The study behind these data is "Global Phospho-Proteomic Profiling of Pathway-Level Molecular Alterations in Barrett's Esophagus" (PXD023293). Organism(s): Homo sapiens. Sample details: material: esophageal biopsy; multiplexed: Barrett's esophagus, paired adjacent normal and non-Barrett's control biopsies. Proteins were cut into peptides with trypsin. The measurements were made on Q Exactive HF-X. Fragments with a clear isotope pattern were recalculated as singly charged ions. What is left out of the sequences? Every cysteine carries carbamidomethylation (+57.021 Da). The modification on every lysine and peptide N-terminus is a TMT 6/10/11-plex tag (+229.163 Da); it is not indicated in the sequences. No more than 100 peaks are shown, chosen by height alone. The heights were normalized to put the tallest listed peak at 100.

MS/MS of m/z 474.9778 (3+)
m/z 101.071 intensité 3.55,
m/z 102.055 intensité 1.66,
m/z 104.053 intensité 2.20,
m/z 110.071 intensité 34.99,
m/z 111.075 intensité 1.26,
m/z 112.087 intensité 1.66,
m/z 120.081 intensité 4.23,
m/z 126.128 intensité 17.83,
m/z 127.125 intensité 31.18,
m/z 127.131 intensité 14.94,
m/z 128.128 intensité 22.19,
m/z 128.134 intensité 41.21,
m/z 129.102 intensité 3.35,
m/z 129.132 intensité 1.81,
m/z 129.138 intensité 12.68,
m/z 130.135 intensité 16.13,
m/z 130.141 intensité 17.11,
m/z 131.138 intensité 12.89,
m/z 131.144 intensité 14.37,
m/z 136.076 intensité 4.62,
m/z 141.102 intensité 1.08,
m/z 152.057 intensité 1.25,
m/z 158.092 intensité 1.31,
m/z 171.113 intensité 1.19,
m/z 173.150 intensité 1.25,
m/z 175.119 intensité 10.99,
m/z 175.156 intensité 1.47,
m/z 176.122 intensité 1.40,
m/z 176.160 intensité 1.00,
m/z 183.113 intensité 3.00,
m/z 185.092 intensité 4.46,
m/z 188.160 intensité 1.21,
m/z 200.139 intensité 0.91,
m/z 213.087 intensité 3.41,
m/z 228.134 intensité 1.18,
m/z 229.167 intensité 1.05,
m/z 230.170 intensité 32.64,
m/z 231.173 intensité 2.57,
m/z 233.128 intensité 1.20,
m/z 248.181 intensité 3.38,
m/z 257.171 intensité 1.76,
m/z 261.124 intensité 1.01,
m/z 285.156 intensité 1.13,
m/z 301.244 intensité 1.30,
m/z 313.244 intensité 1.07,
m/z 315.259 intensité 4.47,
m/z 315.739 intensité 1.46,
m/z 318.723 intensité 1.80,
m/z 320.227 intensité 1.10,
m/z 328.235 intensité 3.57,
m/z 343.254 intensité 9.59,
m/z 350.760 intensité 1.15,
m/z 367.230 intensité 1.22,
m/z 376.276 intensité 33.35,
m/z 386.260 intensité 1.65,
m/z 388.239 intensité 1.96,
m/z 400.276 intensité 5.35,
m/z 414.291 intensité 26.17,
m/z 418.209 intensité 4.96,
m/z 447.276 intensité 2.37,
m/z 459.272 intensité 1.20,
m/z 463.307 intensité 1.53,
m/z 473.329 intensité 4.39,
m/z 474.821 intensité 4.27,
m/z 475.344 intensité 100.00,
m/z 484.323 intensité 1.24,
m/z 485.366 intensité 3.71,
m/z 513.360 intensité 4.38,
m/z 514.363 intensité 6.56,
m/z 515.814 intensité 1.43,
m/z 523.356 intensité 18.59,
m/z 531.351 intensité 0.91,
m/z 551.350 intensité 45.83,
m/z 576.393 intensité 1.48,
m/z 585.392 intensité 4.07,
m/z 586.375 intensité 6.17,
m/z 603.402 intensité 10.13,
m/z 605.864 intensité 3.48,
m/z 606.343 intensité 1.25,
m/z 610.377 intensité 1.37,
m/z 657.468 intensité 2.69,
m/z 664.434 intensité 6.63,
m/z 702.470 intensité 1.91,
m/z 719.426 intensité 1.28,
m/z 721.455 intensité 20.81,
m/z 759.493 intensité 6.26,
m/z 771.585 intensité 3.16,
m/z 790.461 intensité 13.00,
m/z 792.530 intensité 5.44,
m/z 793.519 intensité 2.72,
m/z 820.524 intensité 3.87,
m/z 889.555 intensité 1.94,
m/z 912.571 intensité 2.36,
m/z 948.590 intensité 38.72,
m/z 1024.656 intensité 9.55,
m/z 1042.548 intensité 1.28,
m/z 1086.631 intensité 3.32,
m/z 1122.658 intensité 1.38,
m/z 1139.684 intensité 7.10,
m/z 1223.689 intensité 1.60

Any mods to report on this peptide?
The answer is no.

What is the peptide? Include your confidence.
LAHLGVQVK (0.99)

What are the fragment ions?
101.071 -> immonium Q | 110.071 -> immonium H | 111.075 -> immonium H isotope | 126.128 -> tag reporter | 127.125 -> tag reporter | 127.131 -> tag reporter | 128.128 -> tag reporter | 128.134 -> tag reporter | 129.132 -> tag reporter | 129.138 -> tag reporter | 130.135 -> tag reporter | 130.141 -> tag reporter | 131.138 -> tag reporter | 131.144 -> tag reporter | 171.113 -> internal LG | 200.139 -> internal VQ-28 | 228.134 -> internal VQ | 230.170 -> cleaved tag | 231.173 -> cleaved tag isotope | 285.156 -> internal GVQ | 315.259 -> a1 | 343.254 -> b1 | 376.276 -> y1 | 414.291 -> b2 | 515.814 -> b8-17^2 | 523.356 -> a3 | 551.350 -> b3 | 585.392 -> y3-18 | 586.375 -> y3-17 | 603.402 -> y3 | 664.434 -> b4 | 702.470 -> y4 | 721.455 -> b5 | 759.493 -> y5 | 792.530 -> a6 | 820.524 -> b6 | 948.590 -> b7

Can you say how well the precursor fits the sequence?
The calculated m/z equals 474.9781; accordingly, the error equals -0.6 ppm.

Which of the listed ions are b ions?
b1, b2, b3, b4, b5, b6 and b7.

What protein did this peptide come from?
Dolichyl-diphosphooligosaccharide--protein glycosyltransferase subunit 1 (RPN1, P04843), residues 81 to 89.

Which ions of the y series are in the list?
y1, y3, y4 and y5.